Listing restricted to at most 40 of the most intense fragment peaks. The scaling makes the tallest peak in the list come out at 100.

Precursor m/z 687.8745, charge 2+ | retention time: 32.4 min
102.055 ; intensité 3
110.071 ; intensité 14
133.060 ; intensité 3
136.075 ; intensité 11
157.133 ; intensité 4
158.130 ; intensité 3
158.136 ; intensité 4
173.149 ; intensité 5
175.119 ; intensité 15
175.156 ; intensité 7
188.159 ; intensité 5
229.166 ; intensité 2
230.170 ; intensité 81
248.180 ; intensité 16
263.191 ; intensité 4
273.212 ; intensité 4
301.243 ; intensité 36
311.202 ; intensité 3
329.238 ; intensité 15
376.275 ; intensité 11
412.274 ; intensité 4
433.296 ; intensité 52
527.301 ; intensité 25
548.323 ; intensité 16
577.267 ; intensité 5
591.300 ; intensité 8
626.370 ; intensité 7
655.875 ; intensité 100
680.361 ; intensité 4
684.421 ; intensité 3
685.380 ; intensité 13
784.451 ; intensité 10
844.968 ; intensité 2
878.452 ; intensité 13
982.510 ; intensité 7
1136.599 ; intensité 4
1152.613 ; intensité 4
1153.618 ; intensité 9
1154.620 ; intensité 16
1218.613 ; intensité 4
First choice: (+229.16)-VM(+15.99)DVHDGK(+229.16)
ID confidence: very strong
Modified residues: a TMT 6/10/11-plex tag on the N-terminus, oxidation on M2 and a TMT 6/10/11-plex tag on K8
Calculated mass: 1373.7379 Da
Precursor mass error: -2.5 ppm
Precursor neutral mass: 1373.734 Da
What each peak is:
655.875	p-CH4SO²⁺
230.170	cleaved tag
433.296	y2
301.243	a1
527.301	b3-CH4SO
548.323	y3
329.238	b1
110.071	imm. H
878.452	b6-CH4SO
685.380	y4
376.275	y1
784.451	y5
591.300	b3
626.370	b4-CH4SO
982.510	y7-CH4SO
412.274	b2-CH4SO

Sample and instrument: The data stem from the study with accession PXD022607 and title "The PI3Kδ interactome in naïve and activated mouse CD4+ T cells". The specimen is from Mus musculus. Recorded for this sample: material: CD4+ T cell blasts; extract: streptavidin affinity purification; mixed: p110δ-AviTag vs control pull-down, unstimulated vs TCR-stimulated. The proteins were cleaved with trypsin. MS instrument: Q Exactive Plus | fragmentation: HCD.